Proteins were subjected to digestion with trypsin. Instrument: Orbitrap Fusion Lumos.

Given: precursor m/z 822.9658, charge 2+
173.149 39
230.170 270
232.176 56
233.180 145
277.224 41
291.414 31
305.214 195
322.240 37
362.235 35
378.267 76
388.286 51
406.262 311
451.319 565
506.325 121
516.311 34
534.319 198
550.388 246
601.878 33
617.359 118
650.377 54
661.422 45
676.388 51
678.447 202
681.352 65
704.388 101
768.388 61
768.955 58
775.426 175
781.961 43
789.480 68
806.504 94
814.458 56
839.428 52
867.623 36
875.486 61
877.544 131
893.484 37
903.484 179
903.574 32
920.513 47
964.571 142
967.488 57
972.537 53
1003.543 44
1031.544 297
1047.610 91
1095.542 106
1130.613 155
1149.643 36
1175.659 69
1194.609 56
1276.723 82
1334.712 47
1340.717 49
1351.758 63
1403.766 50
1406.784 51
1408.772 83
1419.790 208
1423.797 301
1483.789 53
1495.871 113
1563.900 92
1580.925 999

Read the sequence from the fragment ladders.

With a charge of 2+, the precursor at m/z 822.9658 amounts to 1643.917 Da as a neutral molecule.

The y-ion series, read from the C-terminus, with a start of 19.018 (water plus a proton):
y1 451.319: +432.301 = K(+304.21)
y2 550.388: +99.069 = V
y3 678.447: +128.059 = Q
y4 806.504: +128.057 = Q
y5 877.544: +71.040 = A
y6 964.571: +87.027 = S
MH+ minus the last y ion: 680.35 = a gap of unknown composition

The b series is read from the N-terminus and starts from a proton (1.007):
b1 406.262: +405.255 = T with the terminal +304.21
b2 534.319: +128.057 = Q
b3 681.352: +147.033 = M(+15.99)
b4 768.388: +87.036 = S
b5 839.428: +71.040 = A
b6 967.488: +128.060 = Q
b7 1095.542: +128.054 = Q
b8 1194.609: +99.067 = V
From the last b ion to the whole peptide (MH+ - H2O): 432.30 = K(+304.21)

Matched to [+304.2071]-TQM[+15.9949]SAQQVK[+304.2071], 1643.916 Da calc.

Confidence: high
Ion assignments: intact tag (305.214), a1 (378.267), b1 (406.262), y1 (451.319), a2 (506.325), b2-H2O (516.311), b2 (534.319), y2 (550.388), b3-CH4SO (617.359), y3-NH3 (661.422), y3 (678.447), b3 (681.352), b4-CH4SO (704.388), b4 (768.388), b5-CH4SO (775.426), y4-NH3 (789.480), y4 (806.504), parent-NH3^2 (814.458), b5 (839.428), y5 (877.544), b6-CH4SO (903.484), y6 (964.571), b6 (967.488), b7-CH4SO (1031.544), y7-CH4SO (1047.610), b7 (1095.542), b8-CH4SO (1130.613), b8 (1194.609)